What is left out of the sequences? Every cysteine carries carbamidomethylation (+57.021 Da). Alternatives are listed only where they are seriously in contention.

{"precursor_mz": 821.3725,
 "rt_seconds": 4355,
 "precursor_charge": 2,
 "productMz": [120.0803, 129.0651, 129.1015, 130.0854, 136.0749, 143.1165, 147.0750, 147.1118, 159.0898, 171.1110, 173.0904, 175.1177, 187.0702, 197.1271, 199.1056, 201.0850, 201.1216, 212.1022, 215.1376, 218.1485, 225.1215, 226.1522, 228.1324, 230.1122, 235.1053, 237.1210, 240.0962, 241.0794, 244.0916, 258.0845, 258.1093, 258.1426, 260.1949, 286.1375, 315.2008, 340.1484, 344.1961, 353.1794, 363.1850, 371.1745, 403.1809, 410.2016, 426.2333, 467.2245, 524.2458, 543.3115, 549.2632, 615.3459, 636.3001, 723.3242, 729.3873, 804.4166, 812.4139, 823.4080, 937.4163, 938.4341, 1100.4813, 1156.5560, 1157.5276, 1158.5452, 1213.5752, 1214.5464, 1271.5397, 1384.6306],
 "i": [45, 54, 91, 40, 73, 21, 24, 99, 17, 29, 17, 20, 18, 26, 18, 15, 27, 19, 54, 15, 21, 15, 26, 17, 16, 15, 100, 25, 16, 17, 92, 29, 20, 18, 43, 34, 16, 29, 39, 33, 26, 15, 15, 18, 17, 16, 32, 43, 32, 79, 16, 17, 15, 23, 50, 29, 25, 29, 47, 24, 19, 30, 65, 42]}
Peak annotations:
147.1118	y(1)
363.1850	y(3)
549.2632	y(4)
636.3001	y(5)
723.3242	y(6)
937.4163	y(8)
1100.4813	y(9)
1214.5464	y(11)
1271.5397	y(12)
1384.6306	y(13)
258.1093	b(2)
129.1015	y(1)-H2O
130.0854	y(1)-NH3
258.1426	y(2)-H2O
403.1809	y(7)-NH3²⁺
240.0962	b(2)-H2O
241.0794	b(2)-NH3
353.1794	b(3)-H2O
410.2016	b(4)-H2O
467.2245	b(5)-H2O
524.2458	b(6)-H2O
230.1122	a(2)
143.1165	internal LG-CO
171.1110	internal LG
228.1324	internal LGG
136.0749	immonium Y
159.0898	immonium W
Match: EQLGGGYDVSSWSEK (99%)
Mods: none; Formula: C71H104N18O27; Matched intensity: 56%; Neutral mass: 1640.730 Da

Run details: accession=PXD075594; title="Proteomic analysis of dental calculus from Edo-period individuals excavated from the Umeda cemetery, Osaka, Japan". Sample details: organism: Homo sapiens; material: dental calculus (archaeological). Digestion enzyme: trypsin. Fragment spectra were generated by HCD and measured on Q Exactive Plus.